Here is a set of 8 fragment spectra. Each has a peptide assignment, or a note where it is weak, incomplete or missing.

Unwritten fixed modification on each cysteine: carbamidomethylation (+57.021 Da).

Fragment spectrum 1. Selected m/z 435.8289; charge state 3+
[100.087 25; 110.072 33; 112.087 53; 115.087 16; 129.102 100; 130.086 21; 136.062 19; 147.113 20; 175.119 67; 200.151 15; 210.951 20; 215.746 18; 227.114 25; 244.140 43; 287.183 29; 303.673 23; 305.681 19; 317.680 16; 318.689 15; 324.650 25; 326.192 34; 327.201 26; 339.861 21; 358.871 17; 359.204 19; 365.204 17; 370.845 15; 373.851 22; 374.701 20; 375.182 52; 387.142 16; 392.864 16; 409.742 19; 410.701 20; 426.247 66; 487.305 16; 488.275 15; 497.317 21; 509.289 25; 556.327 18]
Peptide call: no confident match

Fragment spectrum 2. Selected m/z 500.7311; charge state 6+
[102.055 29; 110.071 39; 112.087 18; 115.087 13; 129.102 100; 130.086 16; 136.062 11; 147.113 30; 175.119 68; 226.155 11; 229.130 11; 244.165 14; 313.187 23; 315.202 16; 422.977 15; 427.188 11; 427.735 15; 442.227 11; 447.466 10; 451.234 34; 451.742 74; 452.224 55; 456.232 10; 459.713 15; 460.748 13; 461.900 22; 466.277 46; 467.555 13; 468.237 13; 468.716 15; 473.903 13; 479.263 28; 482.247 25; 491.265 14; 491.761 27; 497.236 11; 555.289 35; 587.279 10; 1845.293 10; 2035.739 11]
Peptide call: not identified

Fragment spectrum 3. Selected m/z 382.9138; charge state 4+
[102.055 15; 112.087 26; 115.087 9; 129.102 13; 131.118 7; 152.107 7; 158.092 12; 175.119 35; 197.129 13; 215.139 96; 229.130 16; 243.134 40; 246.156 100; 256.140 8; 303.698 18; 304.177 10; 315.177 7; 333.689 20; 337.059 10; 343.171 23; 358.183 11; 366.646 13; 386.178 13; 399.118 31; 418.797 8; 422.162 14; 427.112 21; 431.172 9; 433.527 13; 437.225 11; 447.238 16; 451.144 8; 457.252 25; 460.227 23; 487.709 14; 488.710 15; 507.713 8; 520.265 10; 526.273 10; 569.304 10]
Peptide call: no confident match

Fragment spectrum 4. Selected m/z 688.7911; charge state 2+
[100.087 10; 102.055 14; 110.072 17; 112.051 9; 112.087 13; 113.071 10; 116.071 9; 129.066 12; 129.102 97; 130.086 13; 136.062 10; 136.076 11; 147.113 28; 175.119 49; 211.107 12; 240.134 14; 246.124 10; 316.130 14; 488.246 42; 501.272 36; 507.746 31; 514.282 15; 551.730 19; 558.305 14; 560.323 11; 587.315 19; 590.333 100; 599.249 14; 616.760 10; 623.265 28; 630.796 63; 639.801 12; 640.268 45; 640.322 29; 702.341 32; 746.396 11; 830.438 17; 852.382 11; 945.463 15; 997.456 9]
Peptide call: YTS[+79.9663]DKDVPSER (confidence 0.95)
Modified residues: phosphorylation on S3
Residues the ladder does not order: Y1-S3, P8-E10
Ion assignments:
mz,ion
102.055,Imm-E
112.087,Imm-R-NH3
136.076,Imm-Y
175.119,y1
488.246,y4
507.746,y9-H3PO4²⁺
587.315,y5
639.801,parent-H3PO4²⁺
702.341,y6
830.438,y7
945.463,y8

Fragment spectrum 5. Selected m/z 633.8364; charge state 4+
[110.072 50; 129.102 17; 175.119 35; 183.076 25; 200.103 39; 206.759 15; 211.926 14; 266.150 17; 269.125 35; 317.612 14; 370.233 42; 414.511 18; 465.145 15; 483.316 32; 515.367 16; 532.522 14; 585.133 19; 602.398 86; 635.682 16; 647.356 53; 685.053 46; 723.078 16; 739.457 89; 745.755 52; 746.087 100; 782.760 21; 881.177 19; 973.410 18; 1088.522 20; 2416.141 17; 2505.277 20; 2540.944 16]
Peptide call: unassigned

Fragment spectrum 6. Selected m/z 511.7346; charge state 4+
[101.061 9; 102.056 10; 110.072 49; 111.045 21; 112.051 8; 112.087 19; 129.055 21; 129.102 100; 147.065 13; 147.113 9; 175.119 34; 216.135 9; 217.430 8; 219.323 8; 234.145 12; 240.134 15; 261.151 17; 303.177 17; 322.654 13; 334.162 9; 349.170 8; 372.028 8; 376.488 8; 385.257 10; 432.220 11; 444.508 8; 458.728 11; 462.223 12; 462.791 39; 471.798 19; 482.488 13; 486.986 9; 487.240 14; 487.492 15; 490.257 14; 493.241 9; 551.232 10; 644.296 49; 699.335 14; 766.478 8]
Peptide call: no reliable match

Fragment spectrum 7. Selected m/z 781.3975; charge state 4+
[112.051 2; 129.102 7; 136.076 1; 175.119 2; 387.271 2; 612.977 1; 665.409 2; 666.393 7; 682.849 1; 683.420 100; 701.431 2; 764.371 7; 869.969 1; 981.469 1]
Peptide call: no peptide assigned

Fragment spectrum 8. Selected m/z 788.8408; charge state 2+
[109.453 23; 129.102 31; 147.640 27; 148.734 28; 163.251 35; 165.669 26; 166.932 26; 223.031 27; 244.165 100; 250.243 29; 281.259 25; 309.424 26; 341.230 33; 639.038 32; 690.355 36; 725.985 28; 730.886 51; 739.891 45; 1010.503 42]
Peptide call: unassigned

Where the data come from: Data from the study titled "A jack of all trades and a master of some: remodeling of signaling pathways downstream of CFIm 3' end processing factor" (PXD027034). Sample origin: Homo sapiens. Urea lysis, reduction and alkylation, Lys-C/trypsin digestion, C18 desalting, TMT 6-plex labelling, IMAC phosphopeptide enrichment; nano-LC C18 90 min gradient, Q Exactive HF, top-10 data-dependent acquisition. Run on Q Exactive HF.